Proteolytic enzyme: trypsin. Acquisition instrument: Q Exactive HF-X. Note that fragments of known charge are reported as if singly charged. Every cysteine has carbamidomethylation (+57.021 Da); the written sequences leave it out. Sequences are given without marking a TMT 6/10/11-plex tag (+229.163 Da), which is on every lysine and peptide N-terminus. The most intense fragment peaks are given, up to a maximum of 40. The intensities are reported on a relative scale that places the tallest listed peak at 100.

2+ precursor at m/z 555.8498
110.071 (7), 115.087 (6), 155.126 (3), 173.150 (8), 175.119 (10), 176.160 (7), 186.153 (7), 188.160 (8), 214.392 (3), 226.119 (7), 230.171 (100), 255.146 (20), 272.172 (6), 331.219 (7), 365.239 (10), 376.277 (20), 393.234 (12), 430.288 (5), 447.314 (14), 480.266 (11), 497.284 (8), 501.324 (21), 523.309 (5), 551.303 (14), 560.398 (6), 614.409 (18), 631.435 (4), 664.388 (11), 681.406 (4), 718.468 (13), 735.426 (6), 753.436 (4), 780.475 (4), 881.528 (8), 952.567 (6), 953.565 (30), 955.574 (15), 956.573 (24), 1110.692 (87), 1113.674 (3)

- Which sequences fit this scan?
  TVAIPQPR, strong

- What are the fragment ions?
    175.12 y1 +R
  272.17 y2 +P
  497.28 y4 +PQ
  681.41 y6 +AI
  780.48 y7 +V
  331.22 b1 +T
  430.29 b2 +V
  501.32 b3 +A
  614.41 b4 +I
  255.15 y2-17
  1110.69 precursor
  230.17 cleaved tag